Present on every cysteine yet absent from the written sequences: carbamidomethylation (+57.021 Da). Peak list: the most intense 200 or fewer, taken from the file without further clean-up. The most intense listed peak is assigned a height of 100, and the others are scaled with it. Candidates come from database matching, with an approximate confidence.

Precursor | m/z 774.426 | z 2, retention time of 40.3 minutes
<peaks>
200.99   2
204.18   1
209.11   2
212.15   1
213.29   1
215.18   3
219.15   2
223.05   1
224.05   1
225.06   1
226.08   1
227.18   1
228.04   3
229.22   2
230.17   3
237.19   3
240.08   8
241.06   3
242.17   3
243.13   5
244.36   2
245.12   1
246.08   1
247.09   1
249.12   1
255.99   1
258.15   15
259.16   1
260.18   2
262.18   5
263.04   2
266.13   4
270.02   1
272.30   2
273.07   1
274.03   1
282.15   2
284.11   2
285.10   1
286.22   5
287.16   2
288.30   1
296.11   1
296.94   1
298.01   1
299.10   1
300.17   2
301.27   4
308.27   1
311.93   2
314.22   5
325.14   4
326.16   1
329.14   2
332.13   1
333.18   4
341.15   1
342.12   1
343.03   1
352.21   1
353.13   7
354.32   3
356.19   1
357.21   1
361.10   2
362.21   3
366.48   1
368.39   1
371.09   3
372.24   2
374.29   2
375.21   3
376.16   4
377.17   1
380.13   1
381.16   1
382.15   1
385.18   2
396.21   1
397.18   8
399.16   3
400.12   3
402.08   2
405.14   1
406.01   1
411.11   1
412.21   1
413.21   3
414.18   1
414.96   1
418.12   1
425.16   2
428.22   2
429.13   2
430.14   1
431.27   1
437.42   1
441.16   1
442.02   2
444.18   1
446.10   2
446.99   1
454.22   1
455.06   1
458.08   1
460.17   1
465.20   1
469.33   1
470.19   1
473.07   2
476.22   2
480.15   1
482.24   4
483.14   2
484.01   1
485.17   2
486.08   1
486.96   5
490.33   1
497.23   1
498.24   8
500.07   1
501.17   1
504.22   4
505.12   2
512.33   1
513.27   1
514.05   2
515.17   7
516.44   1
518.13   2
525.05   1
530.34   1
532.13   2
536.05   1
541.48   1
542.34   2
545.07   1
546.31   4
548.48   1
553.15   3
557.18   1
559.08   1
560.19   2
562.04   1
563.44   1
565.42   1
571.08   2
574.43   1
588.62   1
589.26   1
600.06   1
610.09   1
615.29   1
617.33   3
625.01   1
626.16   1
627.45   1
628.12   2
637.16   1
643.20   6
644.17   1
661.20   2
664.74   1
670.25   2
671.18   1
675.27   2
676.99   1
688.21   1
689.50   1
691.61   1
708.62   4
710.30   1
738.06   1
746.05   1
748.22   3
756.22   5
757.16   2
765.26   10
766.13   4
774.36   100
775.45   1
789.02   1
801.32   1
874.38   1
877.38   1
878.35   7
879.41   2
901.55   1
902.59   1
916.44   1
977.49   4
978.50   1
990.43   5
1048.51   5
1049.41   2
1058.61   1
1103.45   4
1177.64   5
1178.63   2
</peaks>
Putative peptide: EQIEAVIGPIHVDK (confidence 0.99)
Mods: none | Theoretical neutral mass: 1546.8355 Da | Matched intensity: 18% | Bond coverage: 8 of 13 | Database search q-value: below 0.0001 | Source protein: Threonylcarbamoyl-AMP synthase (ywlC, P39153) | Measured neutral mass: 1546.837 Da | Residues the ladder does not order: E1-Q2, I7-I10, D13-K14
Peaks accounted for:
| m/z | ion |
|---|---|
| 262.18 | y2 |
| 361.10 | y3 |
| 498.24 | y4 |
| 878.35 | y8 |
| 977.49 | y9 |
| 1048.51 | y10 |
| 1177.64 | y11 |
| 258.15 | b2 |
| 371.09 | b3 |
| 500.07 | b4 |
| 571.08 | b5 |
| 670.25 | b6 |
| 240.08 | b2-H2O |
| 353.13 | b3-H2O |
| 482.24 | b4-H2O |
| 553.15 | b5-H2O |
| 230.17 | a2 |
| 879.41 | y8 13C |
| 978.50 | y9 13C |
| 1049.41 | y10 13C |
| 1178.63 | y11 13C |

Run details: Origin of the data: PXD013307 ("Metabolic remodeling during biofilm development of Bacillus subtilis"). Origin (species): Bacillus subtilis subsp. subtilis NCIB 3610 = ATCC 6051 = DSM 10. Recorded for this sample: strain: NCIB 3610; material: pellicle biofilm cells; time: 32 h. The digesting enzyme was trypsin. Ion dissociation was performed by HCD. Low-resolution MS/MS; allow 0.5 m/z on fragment masses.